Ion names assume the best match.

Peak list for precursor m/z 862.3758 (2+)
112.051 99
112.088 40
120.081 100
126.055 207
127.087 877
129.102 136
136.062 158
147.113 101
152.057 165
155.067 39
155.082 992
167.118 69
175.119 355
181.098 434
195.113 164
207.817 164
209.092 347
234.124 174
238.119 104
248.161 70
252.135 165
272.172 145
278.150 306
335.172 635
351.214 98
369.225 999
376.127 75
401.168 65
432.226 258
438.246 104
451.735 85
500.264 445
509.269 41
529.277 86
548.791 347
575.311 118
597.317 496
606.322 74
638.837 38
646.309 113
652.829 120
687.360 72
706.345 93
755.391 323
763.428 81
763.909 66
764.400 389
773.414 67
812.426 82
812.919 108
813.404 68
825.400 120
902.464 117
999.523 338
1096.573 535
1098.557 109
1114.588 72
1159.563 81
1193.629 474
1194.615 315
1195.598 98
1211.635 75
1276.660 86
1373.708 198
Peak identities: {"y1 +R": 175.119, "y2 +P": 272.172, "y3 +P": 369.225, "y11^2+": 646.309, "b2 +GP": 155.082, "b3 +P": 252.135, "y3-18": 351.214, "y4-98": 438.246, "y5-98": 575.311, "y6-98": 706.345, "y8-98": 902.464, "y8-98^2+": 451.735, "y9-98": 999.523, "y9-98^2+": 500.264, "y10-98": 1096.573, "y10-98^2+": 548.791, "y11-98": 1193.629, "y11-98^2+": 597.317, "b3-18": 234.124, "b4-98": 335.172, "b5-98": 432.226, "b6-98": 529.277, "a2": 127.087, "internal PP-28": 167.118, "internal PP": 195.113, "internal PPT(+79.97)": 376.127, "immonium R-17": 112.088}
Proposed sequence: GPPT(+79.97)PPPPVMHS(+79.97)PPR 99%
Chemical formula: C71H112N20O24P2S
Calculated monoisotopic mass: 1722.7354 Da
Precursor mass error: +0.9 ppm
Share of listed intensity explained: 62%
Backbone bonds with an ion: 6 of 14
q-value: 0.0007
Organism: Neurospora crassa
Measured neutral mass: 1722.737 Da

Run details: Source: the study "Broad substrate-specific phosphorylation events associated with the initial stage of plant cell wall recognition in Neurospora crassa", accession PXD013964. Sample: Neurospora crassa. Recorded for this sample: strain: FGSC 2489; genotype: wild type; medium: Vogel's salts, pre-grown on 2% sucrose; treatment: D-xylose; dose: 2 mM; time: 2 minute; extract: IMAC phosphopeptide enrichment. Digestion protease: trypsin. Mass spectrometer used: Q Exactive.